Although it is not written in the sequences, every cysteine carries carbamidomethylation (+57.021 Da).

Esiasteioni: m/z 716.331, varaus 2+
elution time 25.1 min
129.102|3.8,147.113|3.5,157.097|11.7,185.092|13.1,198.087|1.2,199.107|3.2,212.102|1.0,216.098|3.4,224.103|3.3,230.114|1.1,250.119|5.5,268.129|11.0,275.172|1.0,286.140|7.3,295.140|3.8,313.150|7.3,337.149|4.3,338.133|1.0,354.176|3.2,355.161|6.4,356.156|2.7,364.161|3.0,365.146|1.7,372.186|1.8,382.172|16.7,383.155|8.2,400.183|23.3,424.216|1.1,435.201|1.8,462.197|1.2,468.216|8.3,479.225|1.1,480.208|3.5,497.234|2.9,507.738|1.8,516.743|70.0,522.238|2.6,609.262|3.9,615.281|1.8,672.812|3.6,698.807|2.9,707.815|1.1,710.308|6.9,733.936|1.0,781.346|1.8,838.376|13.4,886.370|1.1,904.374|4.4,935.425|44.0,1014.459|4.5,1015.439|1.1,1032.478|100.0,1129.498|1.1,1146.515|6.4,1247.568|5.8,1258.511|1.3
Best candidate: SPTNPPGATSSCQK
How sure: 99%
PTMs: only the fixed ones
Chemical formula: C57H94N18O23S
Theoretical neutral mass: 1430.6460 Da
Matched intensity: 90%
Cleavages seen: 13 of 13
Protein match: General vesicular transport factor p115 (USO1, O60763)
Peaks accounted for:
129.102|3.8 <y1-18>,147.113|3.5 <y1>,157.097|11.7 <a2>,185.092|13.1 <b2>,198.087|1.2 <int(TN-18)>,199.107|3.2 <int(PT)>,212.102|1.0 <int(NP)>,216.098|3.4 <int(TN)>,224.103|3.3 <unknown>,230.114|1.1 <int(GAT)>,250.119|5.5 <unknown>,268.129|11.0 <b3-18>,275.172|1.0 <y2>,286.140|7.3 <b3>,295.140|3.8 <int(PTN-18)>,313.150|7.3 <int(PTN)>,337.149|4.3 <unknown>,338.133|1.0 <unknown>,354.176|3.2 <unknown>,355.161|6.4 <unknown>,356.156|2.7 <unknown>,364.161|3.0 <unknown>,365.146|1.7 <unknown>,372.186|1.8 <a4>,382.172|16.7 <b4-18>,383.155|8.2 <b4-17>,400.183|23.3 <b4>,424.216|1.1 <int(PPGAT)>,435.201|1.8 <y3>,462.197|1.2 <unknown>,468.216|8.3 <y9^2>,479.225|1.1 <b5-18>,480.208|3.5 <b5-17>,497.234|2.9 <b5>,507.738|1.8 <y10-18^2>,516.743|70.0 <y10^2>,522.238|2.6 <y4>,609.262|3.9 <y5>,615.281|1.8 <y12-18^2>,672.812|3.6 <y13^2>,698.807|2.9 <unknown>,707.815|1.1 <precursor-17^2>,710.308|6.9 <y6>,733.936|1.0 <unknown>,781.346|1.8 <y7>,838.376|13.4 <y8>,886.370|1.1 <unknown>,904.374|4.4 <unknown>,935.425|44.0 <y9>,1014.459|4.5 <y10-18>,1015.439|1.1 <unknown>,1032.478|100.0 <y10>,1129.498|1.1 <y11-17>,1146.515|6.4 <y11>,1247.568|5.8 <y12>,1258.511|1.3 <unknown>

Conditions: The sample material stems from Homo sapiens. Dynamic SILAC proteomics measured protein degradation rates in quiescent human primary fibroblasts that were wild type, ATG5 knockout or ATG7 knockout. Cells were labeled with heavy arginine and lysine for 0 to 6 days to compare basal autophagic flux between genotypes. Lysis, acetone precipitation, two-step trypsin digestion; some samples high-pH fractionated; nano-LC (100 cm column, 3 h gradient) on Orbitrap, data-dependent HCD; MaxQuant SILAC (13C6 Arg/Lys) quantification. MS2 fragmentation method: HCD.